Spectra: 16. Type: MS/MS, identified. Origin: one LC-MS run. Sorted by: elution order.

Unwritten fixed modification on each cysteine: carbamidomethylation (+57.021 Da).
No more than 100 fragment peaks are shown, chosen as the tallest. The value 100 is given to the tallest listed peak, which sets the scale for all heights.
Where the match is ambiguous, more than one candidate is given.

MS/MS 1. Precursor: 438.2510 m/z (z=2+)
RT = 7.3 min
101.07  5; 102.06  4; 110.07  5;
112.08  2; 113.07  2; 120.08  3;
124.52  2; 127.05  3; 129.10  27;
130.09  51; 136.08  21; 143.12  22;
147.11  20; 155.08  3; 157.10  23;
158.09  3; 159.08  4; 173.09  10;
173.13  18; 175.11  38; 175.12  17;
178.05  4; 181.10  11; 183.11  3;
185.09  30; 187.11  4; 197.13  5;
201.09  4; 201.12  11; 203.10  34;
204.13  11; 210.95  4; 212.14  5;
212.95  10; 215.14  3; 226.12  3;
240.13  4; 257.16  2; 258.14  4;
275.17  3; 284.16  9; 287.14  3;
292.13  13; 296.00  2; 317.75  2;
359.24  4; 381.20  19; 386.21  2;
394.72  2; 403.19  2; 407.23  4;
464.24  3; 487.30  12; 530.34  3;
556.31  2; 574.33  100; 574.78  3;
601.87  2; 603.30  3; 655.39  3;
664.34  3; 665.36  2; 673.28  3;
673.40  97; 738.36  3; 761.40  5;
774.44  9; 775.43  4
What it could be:
1. TTVSQALR - 99%
Ion assignments:
Q immonium	101.07
y1-NH3	158.09
int(TV-CO)	173.13
a2	175.11
y1	175.12
int(TV-H2O)	183.11
b2-H2O	185.09
int(VS)	187.11
int(TV)	201.12
b2	203.10
b3-H2O	284.16
int(SQA)	287.14
y3	359.24
y4	487.30
y5	574.33
y6-H2O	655.39
y6	673.40
y7	774.44

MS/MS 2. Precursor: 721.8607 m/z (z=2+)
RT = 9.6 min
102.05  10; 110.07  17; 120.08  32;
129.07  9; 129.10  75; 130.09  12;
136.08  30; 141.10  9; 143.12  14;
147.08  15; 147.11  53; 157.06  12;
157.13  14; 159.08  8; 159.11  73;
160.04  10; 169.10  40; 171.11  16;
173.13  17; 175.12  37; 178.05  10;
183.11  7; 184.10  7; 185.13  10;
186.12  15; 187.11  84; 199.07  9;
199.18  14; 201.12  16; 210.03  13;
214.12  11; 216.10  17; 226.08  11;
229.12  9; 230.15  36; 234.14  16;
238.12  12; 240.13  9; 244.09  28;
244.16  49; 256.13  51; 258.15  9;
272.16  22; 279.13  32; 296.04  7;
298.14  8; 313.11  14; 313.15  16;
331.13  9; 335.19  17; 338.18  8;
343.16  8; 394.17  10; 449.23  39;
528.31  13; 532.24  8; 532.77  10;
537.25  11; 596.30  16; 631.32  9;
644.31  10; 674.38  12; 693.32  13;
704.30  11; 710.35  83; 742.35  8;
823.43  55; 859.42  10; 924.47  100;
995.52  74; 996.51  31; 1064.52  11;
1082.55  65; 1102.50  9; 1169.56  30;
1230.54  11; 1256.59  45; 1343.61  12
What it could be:
1. VSSSSATINFNTSK - 99%
Ion assignments:
F immonium	120.08
y1-H2O	129.10
y1-NH3	130.09
y1	147.11
int(SA)	159.08
a2	159.11
b2-H2O	169.10
b2	187.11
int(NT)	216.10
y2	234.14
b3-H2O	256.13
y3	335.19
b4-H2O	343.16
y4	449.23
y10-H2O++	532.77
y5	596.30
y6-NH3	693.32
y6	710.35
y7	823.43
y8	924.47
y9	995.52
y10	1082.55

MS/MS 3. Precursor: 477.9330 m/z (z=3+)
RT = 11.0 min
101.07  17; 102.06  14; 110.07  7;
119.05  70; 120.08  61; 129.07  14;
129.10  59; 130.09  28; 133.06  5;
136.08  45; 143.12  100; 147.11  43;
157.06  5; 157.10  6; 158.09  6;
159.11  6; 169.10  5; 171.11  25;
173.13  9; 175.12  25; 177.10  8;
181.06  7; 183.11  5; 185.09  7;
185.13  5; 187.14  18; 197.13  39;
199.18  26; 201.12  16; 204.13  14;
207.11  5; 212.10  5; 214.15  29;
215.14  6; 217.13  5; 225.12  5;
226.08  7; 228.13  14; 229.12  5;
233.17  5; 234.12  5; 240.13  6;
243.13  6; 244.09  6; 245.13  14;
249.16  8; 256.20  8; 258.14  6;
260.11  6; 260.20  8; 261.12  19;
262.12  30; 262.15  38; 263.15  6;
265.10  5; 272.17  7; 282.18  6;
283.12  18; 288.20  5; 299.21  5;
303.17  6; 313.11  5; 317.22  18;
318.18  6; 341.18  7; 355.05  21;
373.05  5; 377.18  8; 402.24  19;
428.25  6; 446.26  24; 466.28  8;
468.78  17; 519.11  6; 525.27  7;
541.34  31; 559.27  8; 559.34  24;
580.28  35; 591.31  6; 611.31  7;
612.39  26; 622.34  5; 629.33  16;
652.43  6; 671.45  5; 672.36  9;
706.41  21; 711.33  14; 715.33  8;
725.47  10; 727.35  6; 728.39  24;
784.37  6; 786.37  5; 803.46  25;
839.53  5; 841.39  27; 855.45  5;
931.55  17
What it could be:
1. KAVENSPFIEGLK - 99%
Ion assignments:
E immonium	102.06
F immonium	120.08
y1-H2O	129.10
y1-NH3	130.09
y1	147.11
y3++	159.11
b2-NH3	183.11
y2	260.20
b3-NH3	282.18
b3	299.21
y3	317.22
y7++	402.24
b4	428.25
y4	446.26
b5-NH3	525.27
y5	559.34
b6-H2O	611.31
b6	629.33
y6	706.41
y7	803.46
b8-H2O	855.45

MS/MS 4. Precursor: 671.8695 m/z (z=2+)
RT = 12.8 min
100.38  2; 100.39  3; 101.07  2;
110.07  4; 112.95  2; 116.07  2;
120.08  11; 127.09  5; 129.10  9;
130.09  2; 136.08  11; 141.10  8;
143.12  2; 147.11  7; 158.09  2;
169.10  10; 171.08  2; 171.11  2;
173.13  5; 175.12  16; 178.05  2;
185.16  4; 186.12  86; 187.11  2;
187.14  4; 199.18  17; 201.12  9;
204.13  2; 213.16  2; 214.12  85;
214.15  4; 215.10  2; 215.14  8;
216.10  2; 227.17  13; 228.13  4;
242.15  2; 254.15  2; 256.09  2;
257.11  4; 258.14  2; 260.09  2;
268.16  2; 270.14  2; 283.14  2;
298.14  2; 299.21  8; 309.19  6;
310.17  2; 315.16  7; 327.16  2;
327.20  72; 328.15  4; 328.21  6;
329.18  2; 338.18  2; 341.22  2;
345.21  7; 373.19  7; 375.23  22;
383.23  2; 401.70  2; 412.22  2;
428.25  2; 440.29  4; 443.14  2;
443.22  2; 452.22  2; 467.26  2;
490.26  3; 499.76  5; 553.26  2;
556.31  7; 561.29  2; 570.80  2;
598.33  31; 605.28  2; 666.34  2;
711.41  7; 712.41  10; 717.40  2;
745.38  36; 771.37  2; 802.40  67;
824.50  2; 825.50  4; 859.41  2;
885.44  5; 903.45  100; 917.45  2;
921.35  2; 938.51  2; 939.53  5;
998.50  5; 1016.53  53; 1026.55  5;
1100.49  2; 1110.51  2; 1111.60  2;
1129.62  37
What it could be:
1. NVLLTGPSADSIR - 99%
Ion assignments:
y1-NH3	158.09
int(SI-CO)	173.13
y1	175.12
int(VL-CO)	185.16
a2	186.12
int(LT-CO)	187.14
int(LL-CO)	199.18
int(SI)	201.12
int(VL)	213.16
b2	214.12
int(LT)	215.14
int(LL)	227.17
a3	299.21
b3-H2O	309.19
b3-NH3	310.17
b3	327.20
y7++	373.19
y3	375.23
y8++	401.70
b4	440.29
y9-H2O++	443.22
y9++	452.22
y4	490.26
y10-H2O++	499.76
y11-H2O++	556.31
y5	561.29
y7	745.38
y8	802.40
y9-H2O	885.44
y9	903.45
y10	1016.53
y11-H2O	1111.60
y11	1129.62

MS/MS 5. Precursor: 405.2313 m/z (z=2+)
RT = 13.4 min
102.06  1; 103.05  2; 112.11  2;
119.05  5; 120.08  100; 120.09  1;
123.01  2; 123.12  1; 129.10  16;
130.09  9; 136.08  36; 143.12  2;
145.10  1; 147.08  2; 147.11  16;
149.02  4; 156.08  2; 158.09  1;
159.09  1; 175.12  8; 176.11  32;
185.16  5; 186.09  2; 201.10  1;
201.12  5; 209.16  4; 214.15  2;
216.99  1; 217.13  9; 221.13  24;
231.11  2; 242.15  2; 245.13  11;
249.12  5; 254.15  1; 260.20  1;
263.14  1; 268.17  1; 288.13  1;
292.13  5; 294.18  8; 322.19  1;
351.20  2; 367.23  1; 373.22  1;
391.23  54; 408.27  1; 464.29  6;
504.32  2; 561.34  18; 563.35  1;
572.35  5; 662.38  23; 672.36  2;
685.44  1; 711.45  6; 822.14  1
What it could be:
1. FTGLPFK - 99%
Ion assignments:
F immonium	120.08
y1-H2O	129.10
y1-NH3	130.09
y1	147.11
int(PF-CO)	217.13
a2	221.13
b2-H2O	231.11
int(PF)	245.13
b2	249.12
int(GLP)	268.17
b3-H2O	288.13
y2	294.18
y3	391.23
y4	504.32
y5	561.34
y6	662.38

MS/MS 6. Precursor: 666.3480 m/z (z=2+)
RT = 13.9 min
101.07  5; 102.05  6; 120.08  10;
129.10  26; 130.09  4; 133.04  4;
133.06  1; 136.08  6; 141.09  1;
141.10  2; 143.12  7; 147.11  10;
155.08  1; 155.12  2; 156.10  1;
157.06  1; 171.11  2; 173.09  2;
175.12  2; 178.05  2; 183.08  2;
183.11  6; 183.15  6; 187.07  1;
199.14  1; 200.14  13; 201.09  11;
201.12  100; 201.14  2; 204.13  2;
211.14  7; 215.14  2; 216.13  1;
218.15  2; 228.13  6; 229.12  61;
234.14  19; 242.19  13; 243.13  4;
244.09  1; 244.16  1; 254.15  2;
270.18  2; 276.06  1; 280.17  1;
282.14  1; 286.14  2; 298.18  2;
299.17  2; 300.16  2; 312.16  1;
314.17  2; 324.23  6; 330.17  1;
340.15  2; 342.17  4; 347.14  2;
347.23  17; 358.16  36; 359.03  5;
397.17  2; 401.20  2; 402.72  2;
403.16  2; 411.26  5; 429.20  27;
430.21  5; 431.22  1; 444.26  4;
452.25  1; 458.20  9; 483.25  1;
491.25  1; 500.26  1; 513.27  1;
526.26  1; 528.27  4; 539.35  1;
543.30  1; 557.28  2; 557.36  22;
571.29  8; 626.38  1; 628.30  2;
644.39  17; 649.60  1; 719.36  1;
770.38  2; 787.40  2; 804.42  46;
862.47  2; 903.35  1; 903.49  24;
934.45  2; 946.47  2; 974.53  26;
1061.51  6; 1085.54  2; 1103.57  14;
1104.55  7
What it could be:
1. DLEAVCSPIISK - 99%
Ion assignments:
E immonium	102.05
y1-H2O	129.10
y1-NH3	130.09
C(cam) immonium	133.04
int(AV-CO)	143.12
y1	147.11
int(AV)	171.11
int(EA-CO)	173.09
int(EA-H2O)	183.08
int(PI-CO)	183.15
int(EA)	201.09
a2	201.12
int(PI)	211.14
int(LE-CO)	215.14
y2-H2O	216.13
b2	229.12
y2	234.14
int(LE)	243.13
int(SPI-H2O)	280.17
int(EAV-H2O)	282.14
int(SPI)	298.18
int(EAV)	300.16
int(LEA)	314.17
int(PII)	324.23
a3	330.17
b3-H2O	340.15
int(VCS)	347.14
y3	347.23
b3	358.16
a4	401.20
y7++	402.72
int(SPII)	411.26
b4	429.20
y8++	452.25
int(CSPI)	458.20
b5	528.27
y5	557.36
y6-H2O	626.38
y6	644.39
y7-NH3	787.40
y7	804.42
y8	903.49
y9	974.53
y10	1103.57

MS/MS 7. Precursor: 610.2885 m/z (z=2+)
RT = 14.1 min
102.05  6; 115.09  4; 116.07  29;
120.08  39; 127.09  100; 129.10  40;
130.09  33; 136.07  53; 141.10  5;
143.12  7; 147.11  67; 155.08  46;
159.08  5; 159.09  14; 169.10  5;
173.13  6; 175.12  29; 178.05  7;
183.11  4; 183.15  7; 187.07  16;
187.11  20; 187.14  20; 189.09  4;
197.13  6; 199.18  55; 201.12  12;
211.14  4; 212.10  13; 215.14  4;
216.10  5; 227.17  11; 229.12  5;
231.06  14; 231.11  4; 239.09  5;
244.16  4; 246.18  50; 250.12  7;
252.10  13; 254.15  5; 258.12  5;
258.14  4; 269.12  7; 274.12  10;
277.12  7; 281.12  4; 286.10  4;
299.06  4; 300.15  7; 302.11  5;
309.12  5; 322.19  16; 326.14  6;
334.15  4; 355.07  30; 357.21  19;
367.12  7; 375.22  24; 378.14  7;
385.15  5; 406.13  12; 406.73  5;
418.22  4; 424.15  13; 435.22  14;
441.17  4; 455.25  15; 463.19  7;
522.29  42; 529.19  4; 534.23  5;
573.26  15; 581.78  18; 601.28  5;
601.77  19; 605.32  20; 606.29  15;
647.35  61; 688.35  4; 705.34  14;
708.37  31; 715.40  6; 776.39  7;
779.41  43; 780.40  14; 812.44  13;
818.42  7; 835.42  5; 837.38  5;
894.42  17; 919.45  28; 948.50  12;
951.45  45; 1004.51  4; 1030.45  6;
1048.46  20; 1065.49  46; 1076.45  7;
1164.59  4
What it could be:
1. GPNGDAWFEVK - 99%
Ion assignments:
E immonium	102.05
F immonium	120.08
a2	127.09
y1-H2O	129.10
y1-NH3	130.09
y1	147.11
b2	155.08
int(DA-CO)	159.08
W immonium	159.09
int(DA)	187.07
int(EV-CO)	201.12
int(PN)	212.10
int(EV)	229.12
y2	246.18
b3-NH3	252.10
int(AW)	258.12
b3	269.12
int(FE)	277.12
b4-NH3	309.12
b4	326.14
int(WF)	334.15
y3-H2O	357.21
y3	375.22
b5-NH3	424.15
b5	441.17
int(WFE)	463.19
y4	522.29
int(AWFE)	534.23
y10-NH3++	573.26
y10++	581.78
parent-H2O++	601.28
parent-NH3++	601.77
y5	708.37
y6	779.41
y7	894.42
y8	951.45
y9-NH3	1048.46
y9	1065.49

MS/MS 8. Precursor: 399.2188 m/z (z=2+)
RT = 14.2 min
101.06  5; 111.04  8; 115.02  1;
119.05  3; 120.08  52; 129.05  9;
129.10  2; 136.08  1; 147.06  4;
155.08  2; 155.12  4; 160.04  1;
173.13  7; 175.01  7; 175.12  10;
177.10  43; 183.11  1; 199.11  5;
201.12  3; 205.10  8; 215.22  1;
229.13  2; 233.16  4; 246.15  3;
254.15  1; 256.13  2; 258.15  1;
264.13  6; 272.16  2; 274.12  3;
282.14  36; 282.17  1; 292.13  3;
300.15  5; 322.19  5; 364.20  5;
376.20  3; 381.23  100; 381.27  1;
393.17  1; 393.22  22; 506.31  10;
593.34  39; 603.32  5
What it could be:
1. GFSLFAR - 98%
Ion assignments:
F immonium	120.08
int(SL-CO)	173.13
y1	175.12
a2	177.10
int(SL-H2O)	183.11
int(SL)	201.12
b2	205.10
y2-NH3	229.13
y2	246.15
a3	264.13
b3-H2O	274.12
b3	292.13
y3-NH3	376.20
y3	393.22
y4	506.31
y5	593.34

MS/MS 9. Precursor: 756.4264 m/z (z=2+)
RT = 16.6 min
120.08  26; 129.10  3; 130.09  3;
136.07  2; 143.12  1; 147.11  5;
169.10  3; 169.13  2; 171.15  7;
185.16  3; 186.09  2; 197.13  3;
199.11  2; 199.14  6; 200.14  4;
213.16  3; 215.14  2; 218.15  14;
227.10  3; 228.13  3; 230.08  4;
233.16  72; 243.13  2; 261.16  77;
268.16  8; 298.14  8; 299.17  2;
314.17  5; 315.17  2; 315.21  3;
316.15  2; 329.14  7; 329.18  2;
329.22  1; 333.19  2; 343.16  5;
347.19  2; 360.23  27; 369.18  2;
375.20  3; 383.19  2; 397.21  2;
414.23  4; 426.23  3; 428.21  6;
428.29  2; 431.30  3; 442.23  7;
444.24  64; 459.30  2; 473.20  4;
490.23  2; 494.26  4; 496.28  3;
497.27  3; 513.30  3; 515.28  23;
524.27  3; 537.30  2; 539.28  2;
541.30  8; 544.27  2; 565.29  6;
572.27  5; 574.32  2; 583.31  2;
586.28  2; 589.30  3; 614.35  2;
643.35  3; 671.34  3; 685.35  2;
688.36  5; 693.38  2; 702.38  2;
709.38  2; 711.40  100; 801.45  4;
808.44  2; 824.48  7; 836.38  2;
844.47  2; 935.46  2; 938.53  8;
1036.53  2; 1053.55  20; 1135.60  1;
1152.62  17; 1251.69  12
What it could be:
1. FIVVDNIPVAPEAK - 99%
Ion assignments:
F immonium	120.08
y1-H2O	129.10
y1-NH3	130.09
y1	147.11
int(AP)	169.10
int(PV-CO)	169.13
int(VV-CO)	171.15
int(IV-CO)	185.16
int(PV)	197.13
int(PE-CO)	199.11
int(VV)	199.14
y2-H2O	200.14
int(IV)	213.16
y2	218.15
int(PE)	227.10
int(NI)	228.13
int(DN)	230.08
a2	233.16
b2	261.16
int(PVA)	268.16
int(APE)	298.14
int(VVD)	314.17
int(VDN)	329.14
y3-H2O	329.18
int(DNI)	343.16
y3	347.19
b3	360.23
int(APEA)	369.18
int(VAPE)	397.21
y4-H2O	426.23
int(VVDN)	428.21
a4	431.30
int(VDNI)	442.23
y4	444.24
b4	459.30
int(PVAPE)	494.26
y5-H2O	497.27
y5	515.28
int(PVAPEA)	565.29
b5	574.32
y6	614.35
b6-NH3	671.34
b6	688.36
y7-H2O	693.38
y7	711.40
b7	801.45
y8	824.48
y9	938.53
y10-NH3	1036.53
y10	1053.55
y11-NH3	1135.60
y11	1152.62
y12	1251.69

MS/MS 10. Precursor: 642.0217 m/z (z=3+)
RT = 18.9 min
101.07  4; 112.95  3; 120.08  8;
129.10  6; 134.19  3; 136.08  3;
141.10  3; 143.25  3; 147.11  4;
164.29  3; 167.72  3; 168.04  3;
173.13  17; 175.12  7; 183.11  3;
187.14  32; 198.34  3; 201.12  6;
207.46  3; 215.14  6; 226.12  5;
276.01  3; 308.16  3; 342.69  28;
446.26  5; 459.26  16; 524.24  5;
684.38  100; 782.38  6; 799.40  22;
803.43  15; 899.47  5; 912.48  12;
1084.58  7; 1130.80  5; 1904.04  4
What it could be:
1. TIGIVDGSGVLLDPQGLNR - 90%
Ion assignments:
Q immonium	101.07
y1	175.12
a2	187.14
b2	215.14
int(PQ)	226.12
y6++	342.69
y4	459.26
y6	684.38
y7-NH3	782.38
y7	799.40
b10	899.47
y8	912.48

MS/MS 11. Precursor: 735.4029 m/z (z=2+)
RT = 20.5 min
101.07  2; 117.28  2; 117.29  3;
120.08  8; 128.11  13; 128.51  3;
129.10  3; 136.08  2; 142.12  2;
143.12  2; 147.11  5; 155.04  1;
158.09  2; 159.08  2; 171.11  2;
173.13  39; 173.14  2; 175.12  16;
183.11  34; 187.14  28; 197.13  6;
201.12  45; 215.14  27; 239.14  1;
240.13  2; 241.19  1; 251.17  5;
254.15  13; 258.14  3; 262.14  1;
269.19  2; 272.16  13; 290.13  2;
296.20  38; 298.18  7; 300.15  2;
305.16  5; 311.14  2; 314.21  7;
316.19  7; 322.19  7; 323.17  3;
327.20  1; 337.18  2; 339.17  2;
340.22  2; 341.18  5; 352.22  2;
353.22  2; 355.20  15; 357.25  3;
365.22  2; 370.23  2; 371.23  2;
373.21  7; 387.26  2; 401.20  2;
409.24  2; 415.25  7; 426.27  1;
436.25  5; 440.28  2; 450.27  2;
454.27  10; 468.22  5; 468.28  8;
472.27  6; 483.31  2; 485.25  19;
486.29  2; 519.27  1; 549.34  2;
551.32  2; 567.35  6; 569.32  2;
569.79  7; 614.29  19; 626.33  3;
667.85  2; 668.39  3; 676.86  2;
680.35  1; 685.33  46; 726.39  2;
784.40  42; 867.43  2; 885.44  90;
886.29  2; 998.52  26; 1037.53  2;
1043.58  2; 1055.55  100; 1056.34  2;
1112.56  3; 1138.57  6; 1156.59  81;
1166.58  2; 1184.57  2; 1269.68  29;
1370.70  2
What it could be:
1. VTLTGLTVAEYFR - 99%
Ion assignments:
F immonium	120.08
Y immonium	136.08
int(GL-CO)	143.12
y1-NH3	158.09
int(TG)	159.08
int(GL)	171.11
a2	173.13
y1	175.12
b2-H2O	183.11
int(TL-CO)	187.14
int(TL-H2O)	197.13
b2	201.12
int(TL)	215.14
int(LTG-H2O)	254.15
int(LTG)	272.16
b3-H2O	296.20
int(TLT-H2O)	298.18
int(VAE)	300.15
y2-NH3	305.16
int(YF)	311.14
b3	314.21
int(TLT)	316.19
y2	322.19
int(GLTV)	371.23
int(TLTG)	373.21
a4	387.26
int(TVAE)	401.20
b4	415.25
b5-H2O	454.27
y3-NH3	468.22
b5	472.27
y3	485.25
y9-H2O++	519.27
b6-H2O	567.35
y10-H2O++	569.79
y4	614.29
y11-H2O++	626.33
b7-H2O	668.39
y12-H2O++	676.86
y5	685.33
parent-H2O++	726.39
y6	784.40
y7-H2O	867.43
y7	885.44
y8	998.52
y9-H2O	1037.53
y9	1055.55
y10	1156.59
y11	1269.68

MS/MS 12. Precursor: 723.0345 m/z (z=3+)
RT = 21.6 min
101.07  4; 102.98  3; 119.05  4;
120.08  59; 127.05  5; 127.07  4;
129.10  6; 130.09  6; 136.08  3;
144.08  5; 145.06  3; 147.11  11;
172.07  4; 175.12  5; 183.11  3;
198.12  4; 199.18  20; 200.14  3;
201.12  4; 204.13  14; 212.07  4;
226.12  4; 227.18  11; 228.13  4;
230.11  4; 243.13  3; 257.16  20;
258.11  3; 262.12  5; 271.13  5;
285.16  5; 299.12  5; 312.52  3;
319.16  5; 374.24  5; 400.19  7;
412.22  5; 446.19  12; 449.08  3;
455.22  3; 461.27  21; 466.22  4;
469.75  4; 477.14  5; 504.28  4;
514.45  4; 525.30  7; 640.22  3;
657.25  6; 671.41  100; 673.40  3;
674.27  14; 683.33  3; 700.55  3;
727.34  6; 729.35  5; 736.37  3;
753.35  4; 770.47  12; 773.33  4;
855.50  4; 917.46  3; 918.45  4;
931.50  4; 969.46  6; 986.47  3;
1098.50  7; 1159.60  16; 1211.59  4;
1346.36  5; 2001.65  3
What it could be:
1. ILSTSPQTQLEIENFFDGK - 99%
Ion assignments:
Q immonium	101.07
F immonium	120.08
y1-H2O	129.10
y1-NH3	130.09
y1	147.11
a2	199.18
y2	204.13
b2	227.18
y3	319.16
int(PQTQ)	455.22
y4	466.22
y6	727.34
y8	969.46
y9	1098.50
y10	1211.59

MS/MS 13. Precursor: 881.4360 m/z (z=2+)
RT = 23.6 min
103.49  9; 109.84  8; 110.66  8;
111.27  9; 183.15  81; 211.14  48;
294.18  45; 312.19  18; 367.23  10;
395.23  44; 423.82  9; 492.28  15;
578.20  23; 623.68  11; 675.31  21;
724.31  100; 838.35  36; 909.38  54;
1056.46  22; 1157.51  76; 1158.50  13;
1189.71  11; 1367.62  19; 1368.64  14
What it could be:
1. [-17.0265]-QGILPLTFANPSDYDK - 90%
Ion assignments:
int(LP-CO)	183.15
int(LP)	211.14
int(PLT-H2O)	294.18
int(PLT)	312.19
a4	367.23
b4	395.23
b5	492.28
int(PSDYD)	578.20
y12-H2O++	675.31
y6	724.31
y7	838.35
y8	909.38
y9	1056.46
y10	1157.51
y12	1367.62

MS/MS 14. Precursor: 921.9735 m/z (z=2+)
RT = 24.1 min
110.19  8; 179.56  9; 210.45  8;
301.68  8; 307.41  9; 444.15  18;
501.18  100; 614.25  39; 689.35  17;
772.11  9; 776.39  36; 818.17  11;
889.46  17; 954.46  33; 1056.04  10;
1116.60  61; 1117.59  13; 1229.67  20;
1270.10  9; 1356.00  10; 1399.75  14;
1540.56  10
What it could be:
1. [-17.0265]-QTCAGLINLLSGTGGLER - 90%
Ion assignments:
b4	444.15
b5	501.18
b6	614.25
y7	689.35
y8	776.39
y9	889.46
b9	954.46
y11	1116.60
y12	1229.67

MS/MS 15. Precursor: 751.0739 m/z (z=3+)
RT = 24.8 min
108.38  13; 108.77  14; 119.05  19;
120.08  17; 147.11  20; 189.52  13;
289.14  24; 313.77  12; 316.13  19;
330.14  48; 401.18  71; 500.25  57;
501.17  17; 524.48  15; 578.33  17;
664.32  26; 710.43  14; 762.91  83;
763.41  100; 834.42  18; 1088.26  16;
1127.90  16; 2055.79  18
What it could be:
1. [-17.0265]-QFAAVINPPQAAILAVGTTETR - 90%
Ion assignments:
F immonium	120.08
b3	330.14
b4	401.18
b5	500.25
y6	664.32
y15++	762.91
y15++ 13C	763.41
y8	834.42

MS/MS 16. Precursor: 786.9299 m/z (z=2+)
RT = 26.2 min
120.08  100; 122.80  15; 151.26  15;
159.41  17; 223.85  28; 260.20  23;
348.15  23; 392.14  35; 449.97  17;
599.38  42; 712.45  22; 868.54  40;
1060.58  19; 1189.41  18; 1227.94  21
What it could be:
1. [+42.0106]-SAFEDLGVLPEIIK - 90%
Ion assignments:
F immonium	120.08
y2	260.20
b3	348.15
int(FED)	392.14
y5	599.38
y6	712.45
y8	868.54

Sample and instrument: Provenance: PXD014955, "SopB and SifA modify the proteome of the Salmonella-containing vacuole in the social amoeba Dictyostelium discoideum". Species in the dataset: Dictyostelium discoideum and Salmonella enterica subsp. enterica serovar Typhimurium str. 14028S. The study asks how the Salmonella Typhimurium effectors SopB and SifA remodel the Salmonella-containing vacuole in the amoeba Dictyostelium discoideum. Fractions enriched in the vacuoles were isolated from amoebae infected with wild-type, sopB or sifA bacteria and analysed by gel-fractionated shotgun proteomics. Conditions of this sample: fraction: gel slice 4. The protease here was trypsin. The spectra come from Q Exactive, and fragmentation was by HCD.